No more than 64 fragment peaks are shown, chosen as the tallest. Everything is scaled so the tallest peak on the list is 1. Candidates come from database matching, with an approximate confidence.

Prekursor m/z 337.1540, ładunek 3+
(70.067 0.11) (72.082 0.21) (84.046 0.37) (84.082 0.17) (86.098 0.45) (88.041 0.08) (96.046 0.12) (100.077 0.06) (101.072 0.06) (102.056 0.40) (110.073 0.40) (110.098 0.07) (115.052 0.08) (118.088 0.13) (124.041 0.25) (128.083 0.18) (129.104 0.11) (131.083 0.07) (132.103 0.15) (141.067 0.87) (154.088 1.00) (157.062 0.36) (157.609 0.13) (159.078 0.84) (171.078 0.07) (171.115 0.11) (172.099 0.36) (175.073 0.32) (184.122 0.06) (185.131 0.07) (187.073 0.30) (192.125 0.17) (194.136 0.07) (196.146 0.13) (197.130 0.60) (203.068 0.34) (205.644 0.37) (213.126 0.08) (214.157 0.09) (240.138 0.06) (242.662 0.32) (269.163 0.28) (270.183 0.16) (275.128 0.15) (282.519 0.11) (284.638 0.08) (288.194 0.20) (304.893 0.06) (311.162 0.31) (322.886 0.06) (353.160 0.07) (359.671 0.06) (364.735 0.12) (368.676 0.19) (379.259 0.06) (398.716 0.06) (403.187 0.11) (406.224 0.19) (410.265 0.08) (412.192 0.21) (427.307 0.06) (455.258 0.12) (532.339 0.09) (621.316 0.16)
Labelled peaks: Imm-E-H2O 84.046; Imm-L/I 86.098; Imm-D 88.041; Imm-Q 101.072; Imm-E 102.056; Imm-H 110.073; y1 132.103; a2 159.078; b2 187.073; y2 269.163; y7^3 275.128; y5^2 311.162; int SQH 353.160; y6-H2O^2 359.671; y6^2 368.676; y7-H2O^2 403.187; y3 406.224; y7^2 412.192; y5 621.316
Leading candidate: GESDSQHHL
Confidence: high
Modified residues: none
Chemical formula: C40H60N14O17
Calculated monoisotopic mass: 1008.4261 Da
Matched intensity: 36%
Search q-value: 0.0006
Protein: Very large A-kinase anchor protein (CRYBG3, Q68DQ2)
Location: 358-366
Neutral mass: 1008.440 Da
Order not fixed by the main ion series: G1-E2, S5-Q6

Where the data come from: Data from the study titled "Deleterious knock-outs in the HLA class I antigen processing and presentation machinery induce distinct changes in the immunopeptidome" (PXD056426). Biological source: Homo sapiens. Sample details: strain: HAP1; material: cultured cells; extract: HLA class I immunopeptides (W6/32 immunoprecipitation). Protease treatment was omitted before the peptides were measured. Precursors were fragmented using HCD; instrument: Q Exactive HF.